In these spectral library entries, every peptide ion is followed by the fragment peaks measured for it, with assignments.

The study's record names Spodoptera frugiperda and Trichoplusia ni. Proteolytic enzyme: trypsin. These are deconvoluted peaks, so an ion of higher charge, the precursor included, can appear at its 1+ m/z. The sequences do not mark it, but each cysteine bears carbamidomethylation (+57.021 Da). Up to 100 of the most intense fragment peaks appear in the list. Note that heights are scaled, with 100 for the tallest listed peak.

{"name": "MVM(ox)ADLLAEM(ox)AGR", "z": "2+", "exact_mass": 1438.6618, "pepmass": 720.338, "moz": [120.081, 147.114, 147.728, 150.072, 158.100, 161.965, 166.086, 191.085, 203.122, 219.080, 231.116, 247.112, 275.109, 297.117, 303.179, 314.156, 334.106, 346.144, 378.152, 447.193, 450.216, 485.182, 515.258, 564.212, 569.347, 579.252, 581.255, 586.295, 616.679, 650.294, 690.837, 699.376, 763.377, 765.377, 812.462, 857.343, 876.454, 884.505, 927.488, 945.446, 991.494, 998.529, 1062.524, 1081.580, 1145.568, 1209.575, 1210.563], "ab": [7, 3, 3, 4, 17, 4, 8, 19, 70, 31, 33, 5, 5, 5, 6, 5, 35, 6, 42, 16, 10, 6, 9, 15, 46, 28, 5, 49, 5, 100, 5, 59, 86, 6, 38, 19, 55, 8, 60, 9, 77, 83, 93, 36, 61, 21, 20], "label": ["", "", "", "", "", "", "", "internal M(ox)A-28", "a2", "internal M(ox)A", "b2", "internal VM(ox)", "", "", "y3", "b3-64", "internal M(ox)AD", "", "b3", "internal M(ox)ADL", "y4", "", "y5-64", "b5", "", "y5", "", "y6-64", "", "y6", "", "y7-64", "y7", "", "y8-64", "", "y8", "", "y9-64", "", "y9", "y10-64", "y10", "", "y11-64", "y11", ""]}
Match confidence: 0.98

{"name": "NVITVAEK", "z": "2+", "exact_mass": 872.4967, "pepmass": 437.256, "moz": [127.087, 129.103, 130.086, 136.076, 140.071, 141.102, 147.113, 169.098, 171.113, 173.128, 185.165, 186.124, 187.143, 197.093, 197.129, 201.087, 201.123, 214.097, 214.119, 215.119, 215.139, 240.134, 253.092, 258.145, 260.196, 265.154, 267.108, 272.161, 276.156, 293.150, 296.197, 314.208, 324.193, 327.206, 329.183, 334.180, 347.192, 364.125, 382.135, 385.244, 395.267, 401.203, 411.226, 440.187, 446.263, 481.204, 483.572, 512.282, 514.288, 517.235, 529.300, 547.309, 553.275, 623.312, 633.294, 641.322, 642.372, 660.394, 740.393, 759.462, 769.444, 839.453], "ab": [7, 9, 5, 3, 1, 12, 14, 14, 1, 1, 4, 100, 2, 1, 3, 3, 6, 1, 24, 1, 4, 2, 2, 6, 4, 4, 1, 5, 10, 3, 14, 1, 8, 3, 1, 1, 33, 1, 3, 5, 1, 6, 1, 6, 18, 2, 1, 2, 1, 1, 1, 47, 2, 1, 1, 4, 3, 75, 4, 1, 15, 8], "label": ["", "y1-18", "y1-17", "", "", "", "y1", "", "internal VA", "internal TV-28", "", "a2", "internal IT-28", "b2-17", "internal IT-18", "internal AE", "internal TV", "", "b2", "y4-17^2", "internal IT", "", "", "y2-18", "", "y5-18^2", "", "internal TVA", "y2", "", "internal VIT-18", "internal VIT", "", "b3", "y3-18", "", "y3", "", "", "internal ITVA", "", "internal TVAE", "b4-17", "", "y4", "", "", "", "", "", "y5-18", "y5", "", "", "", "", "", "y6", "", "y7", "", ""]}
Match confidence: 0.99